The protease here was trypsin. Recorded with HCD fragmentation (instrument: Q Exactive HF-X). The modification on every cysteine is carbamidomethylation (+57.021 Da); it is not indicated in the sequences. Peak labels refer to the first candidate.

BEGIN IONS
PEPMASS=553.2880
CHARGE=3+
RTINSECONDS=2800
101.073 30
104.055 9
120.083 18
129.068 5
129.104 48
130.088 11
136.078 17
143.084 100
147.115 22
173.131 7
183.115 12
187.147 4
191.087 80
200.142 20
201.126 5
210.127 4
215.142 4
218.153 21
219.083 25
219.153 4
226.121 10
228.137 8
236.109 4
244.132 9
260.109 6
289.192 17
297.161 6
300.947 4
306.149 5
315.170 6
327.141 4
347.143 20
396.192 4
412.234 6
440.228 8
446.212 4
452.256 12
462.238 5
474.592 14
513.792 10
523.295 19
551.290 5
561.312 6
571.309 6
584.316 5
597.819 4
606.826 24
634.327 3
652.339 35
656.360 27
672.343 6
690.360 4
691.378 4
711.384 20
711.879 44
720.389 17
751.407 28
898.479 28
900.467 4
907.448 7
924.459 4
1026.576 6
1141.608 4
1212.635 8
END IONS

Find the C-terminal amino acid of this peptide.
Lysine (K).

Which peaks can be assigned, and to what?
- y1, 147.12
- y2, 218.15
- y3, 289.19
- y4, 452.26
- y5, 523.30
- y6, 652.34
- y7, 751.41
- y8, 898.48
- y9, 1026.58
- y9^2+, 513.79
- y10, 1141.61
- y10^2+, 571.31
- y11, 1212.64
- y11^2+, 606.83
- y12^2+, 656.36
- y13^2+, 720.39
- b2, 219.08
- b3, 347.14
- b4, 446.21
- b8, 907.45
- y1-H2O, 129.10
- y1-NH3, 130.09
- y2-H2O, 200.14
- y2-NH3, 201.13
- y6-H2O, 634.33
- y11-H2O^2+, 597.82
- y13-H2O^2+, 711.38
- y13-NH3^2+, 711.88
- a2, 191.09
- AA internal, 143.08
- QV internal, 228.14
- DK internal, 244.13
- MQ internal, 260.11
- AYA internal, 306.15
- ADK internal, 315.17
- ADKF internal, 462.24
- Imm-Q, 101.07
- Imm-M, 104.06
- Imm-F, 120.08
- Imm-Y, 136.08

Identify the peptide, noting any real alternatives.
SMQVADKFVEAYAAK [99%]